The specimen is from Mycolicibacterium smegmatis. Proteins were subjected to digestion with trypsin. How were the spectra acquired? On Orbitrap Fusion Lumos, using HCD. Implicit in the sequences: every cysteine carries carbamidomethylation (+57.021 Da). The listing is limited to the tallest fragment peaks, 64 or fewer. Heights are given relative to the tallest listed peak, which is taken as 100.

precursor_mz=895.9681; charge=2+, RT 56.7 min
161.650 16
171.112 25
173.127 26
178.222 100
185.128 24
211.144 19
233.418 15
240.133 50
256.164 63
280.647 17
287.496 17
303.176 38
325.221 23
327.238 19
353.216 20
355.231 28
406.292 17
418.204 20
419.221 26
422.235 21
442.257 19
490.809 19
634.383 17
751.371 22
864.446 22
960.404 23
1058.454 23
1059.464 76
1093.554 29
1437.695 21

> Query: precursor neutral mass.
1789.922 Da, from (m/z − 1.00728) × 2.

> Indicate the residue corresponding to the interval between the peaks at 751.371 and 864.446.
It works out to 113.075, which fits leucine or isoleucine (L/I) (residue mass 113.084).

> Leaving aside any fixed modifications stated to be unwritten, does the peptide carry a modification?
The answer is no.

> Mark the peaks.
185.13 (b(2)) | 256.16 (b(3)) | 303.18 (y(2)) | 327.24 (a(4)) | 355.23 (b(4)) | 418.20 (y(3)) | 751.37 (y(6)) | 864.45 (y(7)) | 1093.55 (y(10))

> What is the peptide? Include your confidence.
#1 IAAVLDDGTALSFVDQR - 0.99

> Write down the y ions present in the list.
y2, y3, y6, y7 and y10.